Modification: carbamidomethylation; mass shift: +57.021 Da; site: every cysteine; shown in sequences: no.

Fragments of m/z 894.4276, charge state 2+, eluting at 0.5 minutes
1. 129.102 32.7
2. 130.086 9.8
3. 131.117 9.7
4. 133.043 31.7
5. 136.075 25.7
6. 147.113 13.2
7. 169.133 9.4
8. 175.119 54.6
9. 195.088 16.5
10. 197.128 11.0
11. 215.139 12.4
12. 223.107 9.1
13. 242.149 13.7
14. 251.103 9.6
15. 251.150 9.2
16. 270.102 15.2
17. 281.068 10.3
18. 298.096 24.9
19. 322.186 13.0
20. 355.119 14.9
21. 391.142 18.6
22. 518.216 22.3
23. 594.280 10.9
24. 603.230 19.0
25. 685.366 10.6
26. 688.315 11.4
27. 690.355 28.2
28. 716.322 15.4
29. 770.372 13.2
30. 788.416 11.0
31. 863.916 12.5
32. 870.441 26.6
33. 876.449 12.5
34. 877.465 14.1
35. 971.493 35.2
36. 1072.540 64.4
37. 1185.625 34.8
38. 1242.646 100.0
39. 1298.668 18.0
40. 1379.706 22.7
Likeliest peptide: FTCHGLTTGQSYIFR
ID confidence: very high
Mods: only the fixed ones; Elemental formula: C80H118N22O23S; Calculated mass: 1786.8461 Da; Precursor error: -3.0 ppm; Share of listed intensity explained: 74%; Bonds covered: 10 of 14; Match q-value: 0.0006; Precursor neutral mass: 1786.841 Da
Peak labels: 1242.646 is y11; 1072.540 is y9; 175.119 is y1; 971.493 is y8; 1185.625 is y10; 133.043 is immonium C(cam); 690.355 is y12++; 870.441 is y7; 136.075 is immonium Y; 298.096 is CH internal; 1379.706 is y12; 603.230 is b5; 391.142 is b3-H2O; 195.088 is HG internal; 716.322 is b6; 270.102 is CH-CO internal; 355.119 is CHG internal; 770.372 is y13++; 322.186 is y2; 215.139 is LT internal; 197.128 is LT-H2O internal; 685.366 is y5; 251.103 is SY internal; 223.107 is SY-CO internal

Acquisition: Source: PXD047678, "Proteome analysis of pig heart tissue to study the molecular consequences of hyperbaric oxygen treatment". Taxonomy: Sus scrofa domesticus. The sample: material: heart tissue (left ventricle); treatment: control (normobaric ventilation); extract: Triton X-100 soluble supernatant. Proteins were cut into peptides with trypsin. Note that the data were acquired on Q Exactive with HCD fragmentation.